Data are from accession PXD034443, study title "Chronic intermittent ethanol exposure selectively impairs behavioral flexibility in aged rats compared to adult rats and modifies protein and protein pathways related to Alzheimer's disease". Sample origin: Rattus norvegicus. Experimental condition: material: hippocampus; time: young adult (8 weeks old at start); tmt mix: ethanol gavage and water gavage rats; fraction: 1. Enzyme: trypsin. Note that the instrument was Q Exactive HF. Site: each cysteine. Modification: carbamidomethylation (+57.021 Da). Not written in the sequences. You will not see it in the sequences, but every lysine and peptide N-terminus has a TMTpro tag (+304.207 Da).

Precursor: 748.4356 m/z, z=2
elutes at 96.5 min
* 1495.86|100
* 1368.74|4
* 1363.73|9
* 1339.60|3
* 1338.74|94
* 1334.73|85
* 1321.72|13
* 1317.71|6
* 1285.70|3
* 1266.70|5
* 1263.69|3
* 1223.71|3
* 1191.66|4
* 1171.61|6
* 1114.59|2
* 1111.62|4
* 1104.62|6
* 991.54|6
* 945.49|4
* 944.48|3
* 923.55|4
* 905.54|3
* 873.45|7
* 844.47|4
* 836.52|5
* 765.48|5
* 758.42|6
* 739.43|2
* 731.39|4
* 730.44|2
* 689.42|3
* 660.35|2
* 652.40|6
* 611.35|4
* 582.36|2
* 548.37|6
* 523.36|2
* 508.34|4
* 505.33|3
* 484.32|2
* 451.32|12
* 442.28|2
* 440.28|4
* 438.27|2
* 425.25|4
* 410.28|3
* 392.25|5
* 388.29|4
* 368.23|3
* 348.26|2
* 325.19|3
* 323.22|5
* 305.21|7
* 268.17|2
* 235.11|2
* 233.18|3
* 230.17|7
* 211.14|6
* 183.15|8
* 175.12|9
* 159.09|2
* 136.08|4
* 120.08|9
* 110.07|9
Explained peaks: 120.08 (imm(F)), 175.12 (y1), 305.21 (intact tag), 368.23 (y3-NH3), 392.25 (b1), 425.25 (y4-NH3), 442.28 (y4), 505.33 (b2), 652.40 (b3), 660.35 (y6), 731.39 (y7), 739.43 (prec-H2O++), 765.48 (b4), 836.52 (b5), 844.47 (y8), 905.54 (b6-H2O), 923.55 (b6), 991.54 (y9), 1104.62 (y10), 1111.62 (b8), 1495.86 (prec)
First choice: SLFLASMGPLR
Conf.: almost certain
Modified residues: only the fixed ones; Molecular formula: C62[13C]7H115N15[15N]2O17S; Share of listed intensity explained: 35%; Backbone bonds with an ion: 9 of 10; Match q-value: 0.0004; Protein's organism: Rattus norvegicus